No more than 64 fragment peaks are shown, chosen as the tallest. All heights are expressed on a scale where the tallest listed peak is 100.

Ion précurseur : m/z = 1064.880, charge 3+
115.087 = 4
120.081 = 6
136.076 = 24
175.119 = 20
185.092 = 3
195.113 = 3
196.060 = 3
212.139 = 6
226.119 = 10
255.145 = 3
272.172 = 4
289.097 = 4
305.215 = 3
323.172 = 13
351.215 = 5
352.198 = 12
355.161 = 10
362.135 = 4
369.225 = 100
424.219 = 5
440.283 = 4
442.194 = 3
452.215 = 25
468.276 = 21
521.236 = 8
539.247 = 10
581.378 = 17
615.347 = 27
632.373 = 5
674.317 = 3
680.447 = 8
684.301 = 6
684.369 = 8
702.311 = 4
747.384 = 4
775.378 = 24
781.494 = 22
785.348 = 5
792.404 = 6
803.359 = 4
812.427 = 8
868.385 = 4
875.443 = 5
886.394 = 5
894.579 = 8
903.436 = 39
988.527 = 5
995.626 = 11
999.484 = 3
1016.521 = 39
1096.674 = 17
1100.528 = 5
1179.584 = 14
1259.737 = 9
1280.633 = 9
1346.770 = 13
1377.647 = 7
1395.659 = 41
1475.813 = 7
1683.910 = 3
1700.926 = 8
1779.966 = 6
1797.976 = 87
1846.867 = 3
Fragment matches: 120.081 -> immonium F | 136.076 -> immonium Y | 175.119 -> y1 | 195.113 -> internal PP | 226.119 -> internal PQ | 255.145 -> y2-NH3 | 272.172 -> y2 | 289.097 -> internal C(cam)Q | 305.215 -> cleaved tag | 323.172 -> internal PPQ | 351.215 -> y3-H2O | 352.198 -> y3-NH3 | 355.161 -> internal PQE | 369.225 -> y3 | 440.283 -> a1 | 442.194 -> internal PQES | 452.215 -> internal PPQE | 468.276 -> b1 | 539.247 -> internal PPQES | 581.378 -> y5 | 615.347 -> b2 | 680.447 -> y6 | 702.311 -> internal PPQESY | 747.384 -> a3 | 775.378 -> b3 | 781.494 -> y7 | 875.443 -> a4 | 894.579 -> y8 | 903.436 -> b4 | 988.527 -> a5 | 995.626 -> y9 | 1016.521 -> b5 | 1096.674 -> y10 | 1179.584 -> b6 | 1259.737 -> y11 | 1280.633 -> b7 | 1346.770 -> y12 | 1377.647 -> b8-H2O | 1395.659 -> b8 | 1475.813 -> y13 | 1683.910 -> y15-NH3 | 1700.926 -> y15 | 1779.966 -> y16-H2O | 1797.976 -> y16 | 1846.867 -> b12
Peptide: (tmtpro)-YFC(cam)QLYTDPPQESYTTITVLVPPR
Assignment confidence: confident
Formula: C141[13C]7H223N31[15N]2O43S | Explained intensity: 88% | Bond coverage: 21 of 23 | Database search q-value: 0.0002 | From protein: Cell adhesion molecule 1 (Cadm1, Q6AYP5) | Species: Rattus norvegicus | Measured neutral mass: 3191.618 Da

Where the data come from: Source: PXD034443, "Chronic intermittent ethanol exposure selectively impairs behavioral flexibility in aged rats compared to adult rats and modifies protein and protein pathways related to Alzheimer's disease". The sample was prepared from Rattus norvegicus. Digestion protease: trypsin. Measured on Q Exactive HF.